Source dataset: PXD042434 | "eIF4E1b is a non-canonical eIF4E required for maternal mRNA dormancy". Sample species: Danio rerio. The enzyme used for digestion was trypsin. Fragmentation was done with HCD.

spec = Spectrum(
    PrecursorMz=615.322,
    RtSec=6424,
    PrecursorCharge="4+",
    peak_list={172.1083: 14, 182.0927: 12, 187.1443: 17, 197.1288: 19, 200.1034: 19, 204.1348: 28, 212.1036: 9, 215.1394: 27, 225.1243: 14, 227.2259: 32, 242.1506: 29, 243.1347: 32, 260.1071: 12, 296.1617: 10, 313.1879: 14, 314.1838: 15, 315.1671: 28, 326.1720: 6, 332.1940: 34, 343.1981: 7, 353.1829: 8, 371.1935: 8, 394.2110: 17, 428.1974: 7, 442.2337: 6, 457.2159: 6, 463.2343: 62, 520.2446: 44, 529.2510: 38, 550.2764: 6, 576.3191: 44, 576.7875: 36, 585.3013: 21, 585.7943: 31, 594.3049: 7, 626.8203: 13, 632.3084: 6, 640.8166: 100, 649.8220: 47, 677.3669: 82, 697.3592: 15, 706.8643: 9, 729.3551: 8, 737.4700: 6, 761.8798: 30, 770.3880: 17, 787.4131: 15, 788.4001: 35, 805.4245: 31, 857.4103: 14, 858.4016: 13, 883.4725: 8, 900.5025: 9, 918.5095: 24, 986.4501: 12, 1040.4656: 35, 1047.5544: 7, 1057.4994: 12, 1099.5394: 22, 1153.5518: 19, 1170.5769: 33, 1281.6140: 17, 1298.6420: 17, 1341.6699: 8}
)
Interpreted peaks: {"172.11": "a2", "182.09": "b2-H2O", "187.14": "int(TL-CO)", "197.13": "int(TL-H2O)", "200.10": "b2", "204.13": "y2", "215.14": "int(TL)", "225.12": "int(LE-H2O)", "242.15": "int(LQ)", "243.13": "int(LE)", "260.11": "int(MQ)", "296.16": "b3-NH3", "313.19": "b3", "314.18": "y3-H2O", "315.17": "y3-NH3", "332.19": "y3", "343.20": "int(LQT)", "353.18": "int(ELQ-H2O)", "371.19": "int(ELQ)", "394.21": "y7-H2O++", "442.23": "b4", "463.23": "y4", "520.24": "b9-H2O++", "529.25": "b9++", "576.32": "y5", "576.79": "b10-H2O++", "585.79": "b10++", "640.82": "b11-H2O++", "649.82": "b11++", "677.37": "y6", "697.36": "b12-H2O++", "761.88": "b13-H2O++", "787.41": "y7-H2O", "788.40": "y7-NH3", "805.42": "y7", "900.50": "y8-H2O", "918.51": "y8", "1040.47": "b9-NH3", "1047.55": "y9", "1057.50": "b9", "1153.55": "b10-NH3", "1170.58": "b10", "1281.61": "b11-NH3", "1298.64": "b11"}
Candidate sequences:
1. QALESERNELQIELQTLMQGK, probability 99%
Modifications: none; Elemental formula: C103H176N30O37S; Theoretical neutral mass: 2457.2533 Da; Share of listed intensity explained: 83%; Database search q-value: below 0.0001; Source protein: Myosin-9 isoform X1 (myh9b, A0AC58J082); Residues: 1223-1243; Protein's organism: Danio rerio; Order not shown by the fragments: Q1-A2, S5-E9, G20-K21